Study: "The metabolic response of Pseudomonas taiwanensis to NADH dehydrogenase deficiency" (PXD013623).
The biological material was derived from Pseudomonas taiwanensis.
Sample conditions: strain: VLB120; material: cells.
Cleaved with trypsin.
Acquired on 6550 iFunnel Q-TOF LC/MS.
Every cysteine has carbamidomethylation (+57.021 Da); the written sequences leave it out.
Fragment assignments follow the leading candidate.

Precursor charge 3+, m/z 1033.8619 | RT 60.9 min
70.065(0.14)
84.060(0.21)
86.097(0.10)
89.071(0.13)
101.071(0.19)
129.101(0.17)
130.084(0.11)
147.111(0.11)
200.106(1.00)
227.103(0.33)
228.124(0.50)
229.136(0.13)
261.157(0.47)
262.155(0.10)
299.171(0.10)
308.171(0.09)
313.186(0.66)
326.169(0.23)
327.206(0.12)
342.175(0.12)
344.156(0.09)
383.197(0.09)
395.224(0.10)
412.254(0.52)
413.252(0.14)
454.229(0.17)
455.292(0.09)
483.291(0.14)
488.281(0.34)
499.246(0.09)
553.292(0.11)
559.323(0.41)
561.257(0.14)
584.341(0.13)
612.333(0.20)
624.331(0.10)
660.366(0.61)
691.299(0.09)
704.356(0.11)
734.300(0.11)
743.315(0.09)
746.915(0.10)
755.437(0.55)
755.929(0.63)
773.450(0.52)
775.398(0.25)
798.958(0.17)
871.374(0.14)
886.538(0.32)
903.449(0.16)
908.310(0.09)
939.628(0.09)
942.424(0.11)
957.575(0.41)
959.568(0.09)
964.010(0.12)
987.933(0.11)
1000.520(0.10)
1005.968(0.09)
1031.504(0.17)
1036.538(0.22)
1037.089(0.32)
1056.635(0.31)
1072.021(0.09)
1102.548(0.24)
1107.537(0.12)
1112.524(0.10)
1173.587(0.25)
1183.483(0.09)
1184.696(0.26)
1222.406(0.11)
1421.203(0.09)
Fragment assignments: 70.07 imm(P), 86.10 imm(L/I), 101.07 imm(Q), 129.10 y1-H2O, 147.11 y1, 227.10 internal-PE, 261.16 y2, 299.17 internal-QVA, 313.19 b3, 326.17 internal-PEV, 342.18 internal-NIN, 395.22 b4-NH3, 412.25 b4, 454.23 internal-PEVQ, 483.29 b5, 488.28 y4, 559.32 y5, 584.34 y11-NH3++, 612.33 b6, 624.33 internal-PEVQVA, 660.37 y6, 746.92 y14-NH3++, 755.44 y14++, 773.45 y7, 775.40 b7, 798.96 y15++, 886.54 y8, 903.45 b8, 957.58 y9, 964.01 y19++, 1031.50 b9, 1056.64 y10, 1102.55 b10, 1173.59 b11, 1184.70 y11
Leading candidate: AQIVAEYQQAAGDTGSPEVQVALLTANINK (firm, 99%)
Modifications: none
Elemental formula: C134H219N37O47
Calculated mass: 3098.5884 Da
Precursor mass error: -7.9 ppm
Intensity explained: 60%
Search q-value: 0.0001
Measured neutral mass: 3098.564 Da
Stretches of unproven order: A1-I3, G12-G15, P17-V19, N27-I28